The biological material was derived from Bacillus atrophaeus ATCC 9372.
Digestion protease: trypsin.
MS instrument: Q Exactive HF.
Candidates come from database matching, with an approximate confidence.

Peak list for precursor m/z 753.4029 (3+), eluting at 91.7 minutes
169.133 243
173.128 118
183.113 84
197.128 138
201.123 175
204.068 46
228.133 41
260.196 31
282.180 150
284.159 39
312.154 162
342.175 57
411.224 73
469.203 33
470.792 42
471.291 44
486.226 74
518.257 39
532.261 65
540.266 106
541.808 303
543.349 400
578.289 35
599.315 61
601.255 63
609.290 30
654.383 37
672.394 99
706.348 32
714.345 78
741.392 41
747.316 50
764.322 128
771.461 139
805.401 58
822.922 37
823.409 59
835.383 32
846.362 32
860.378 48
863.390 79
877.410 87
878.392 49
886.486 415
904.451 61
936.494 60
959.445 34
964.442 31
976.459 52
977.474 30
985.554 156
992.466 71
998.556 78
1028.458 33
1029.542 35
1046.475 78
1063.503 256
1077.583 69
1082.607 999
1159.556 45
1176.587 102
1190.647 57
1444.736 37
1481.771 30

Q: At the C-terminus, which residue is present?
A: K = lysine.

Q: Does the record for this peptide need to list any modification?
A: No modifications to list.

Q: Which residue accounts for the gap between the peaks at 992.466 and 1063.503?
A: That is a gap of 71.037, so it matches alanine (A) (residue mass 71.037).

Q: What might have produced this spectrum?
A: VTVYDKDGNALPVDVEPSVIK (prob. 99%)

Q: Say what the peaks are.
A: 1082.61: y10; 886.49: y8; 543.35: y5; 541.81: y10²⁺; 1063.50: b10; 169.13: internal PV-CO; 201.12: b2; 312.15: internal PVD; 985.55: y9; 282.18: b3-H2O; 771.46: y7; 197.13: internal PV; 173.13: a2; 540.27: internal PVDVE; 1176.59: b11; 672.39: y6; 183.11: b2-H2O; 1046.48: b10-NH3; 411.22: internal PVDV; 992.47: b9; 1159.56: b11-NH3; 284.16: internal PSV; 654.38: y6-H2O; 1029.54: y19²⁺; 260.20: y2

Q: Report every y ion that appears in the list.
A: y2, y5, y6, y7, y8, y9, y10 and y19.

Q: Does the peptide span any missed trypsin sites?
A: Yes, 1; the enzyme did not cut after K6.

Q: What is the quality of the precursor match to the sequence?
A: Computed m/z 753.4020, giving +1.2 ppm error.